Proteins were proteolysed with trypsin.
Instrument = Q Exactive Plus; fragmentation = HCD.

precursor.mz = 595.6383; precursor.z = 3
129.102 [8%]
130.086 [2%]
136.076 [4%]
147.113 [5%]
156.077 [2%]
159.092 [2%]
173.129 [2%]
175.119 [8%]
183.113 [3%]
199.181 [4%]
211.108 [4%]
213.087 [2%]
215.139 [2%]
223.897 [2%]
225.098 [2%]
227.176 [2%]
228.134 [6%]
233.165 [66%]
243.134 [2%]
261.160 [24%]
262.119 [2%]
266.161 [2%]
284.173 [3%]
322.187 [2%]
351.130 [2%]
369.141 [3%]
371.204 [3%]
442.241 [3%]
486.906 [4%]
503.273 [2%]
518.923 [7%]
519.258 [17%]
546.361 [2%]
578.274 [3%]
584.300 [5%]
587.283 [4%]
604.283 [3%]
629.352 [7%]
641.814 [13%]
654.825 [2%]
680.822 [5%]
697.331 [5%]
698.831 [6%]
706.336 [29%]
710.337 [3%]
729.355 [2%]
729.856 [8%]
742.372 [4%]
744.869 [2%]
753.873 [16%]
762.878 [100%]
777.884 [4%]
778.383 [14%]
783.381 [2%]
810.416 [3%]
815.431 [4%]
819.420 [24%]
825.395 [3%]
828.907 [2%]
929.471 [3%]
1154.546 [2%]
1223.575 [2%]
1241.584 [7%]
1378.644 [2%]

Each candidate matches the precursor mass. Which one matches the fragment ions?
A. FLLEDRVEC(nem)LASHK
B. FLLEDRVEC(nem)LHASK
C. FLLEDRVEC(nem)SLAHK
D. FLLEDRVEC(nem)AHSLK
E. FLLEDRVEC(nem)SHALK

Final answer: A, FLLEDRVEC(nem)LASHK.

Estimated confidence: 99%
Assigned peaks: y1-H2O 129.10, y1-NH3 130.09, y1 147.11, int(LL-CO) 199.18, int(LE-CO) 215.14, int(SH) 225.10, int(LL) 227.18, a2 233.17, int(LE) 243.13, b2 261.16, y2-H2O 266.16, y2 284.17, y3 371.20, y4 442.24, y9^2 584.30, y10^2 641.81, y11-H2O^2 697.33, y11^2 706.34, b12-H2O^2 742.37, y12-H2O^2 753.87, y12^2 762.88, y6 783.38, y13-H2O^2 810.42, y13^2 819.42